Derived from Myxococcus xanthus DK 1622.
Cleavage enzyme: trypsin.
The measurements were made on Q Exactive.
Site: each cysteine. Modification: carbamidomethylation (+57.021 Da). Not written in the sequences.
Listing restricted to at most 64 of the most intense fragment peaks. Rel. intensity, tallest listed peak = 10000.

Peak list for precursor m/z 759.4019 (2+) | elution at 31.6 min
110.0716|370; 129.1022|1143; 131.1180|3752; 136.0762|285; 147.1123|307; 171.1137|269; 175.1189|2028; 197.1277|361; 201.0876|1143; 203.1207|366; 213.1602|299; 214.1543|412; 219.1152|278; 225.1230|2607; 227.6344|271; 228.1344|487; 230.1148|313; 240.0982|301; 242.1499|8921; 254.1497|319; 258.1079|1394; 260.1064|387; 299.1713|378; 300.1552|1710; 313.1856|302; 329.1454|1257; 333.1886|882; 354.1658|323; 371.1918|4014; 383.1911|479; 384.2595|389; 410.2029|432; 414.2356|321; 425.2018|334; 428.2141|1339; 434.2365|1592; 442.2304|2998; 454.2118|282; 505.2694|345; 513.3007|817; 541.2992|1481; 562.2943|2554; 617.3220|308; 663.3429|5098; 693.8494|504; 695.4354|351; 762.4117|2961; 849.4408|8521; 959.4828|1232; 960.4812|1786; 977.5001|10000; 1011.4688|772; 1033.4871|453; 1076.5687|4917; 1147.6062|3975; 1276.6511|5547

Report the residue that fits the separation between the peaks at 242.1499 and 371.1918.
Here the gap is 129.0419, a match for glutamate (E) with its residue mass of 129.0426.

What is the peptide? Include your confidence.
LQEAVQSVTGATGTR
Confidence: 99%

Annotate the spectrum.
171.1137 [int. AV] | 175.1189 [y1] | 201.0876 [int. EA] | 214.1543 [a2] | 225.1230 [b2-NH3] | 228.1344 [int. VQ] | 230.1148 [int. TGA] | 240.0982 [int. QE-H2O] | 242.1499 [b2] | 258.1079 [int. QE] | 299.1713 [int. AVQ] | 300.1552 [int. EAV] | 329.1454 [int. QEA] | 333.1886 [y3] | 354.1658 [b3-NH3] | 371.1918 [b3] | 414.2356 [a4] | 425.2018 [b4-NH3] | 428.2141 [int. QEAV] | 434.2365 [y4] | 442.2304 [b4] | 505.2694 [y5] | 513.3007 [a5] | 541.2992 [b5] | 562.2943 [y6] | 663.3429 [y7] | 693.8494 [y14-H2O++] | 762.4117 [y8] | 849.4408 [y9] | 959.4828 [y10-H2O] | 960.4812 [y10-NH3] | 977.5001 [y10] | 1076.5687 [y11] | 1147.6062 [y12] | 1276.6511 [y13]

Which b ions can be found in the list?
b2, b3, b4 and b5.

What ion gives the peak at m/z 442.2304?
The ion b4 accounts for m/z 442.2304: the first 4 residues (LQEA), charge 1+.

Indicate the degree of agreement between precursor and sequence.
Using the theoretical m/z of 759.3995, one obtains an error of +3.1 ppm.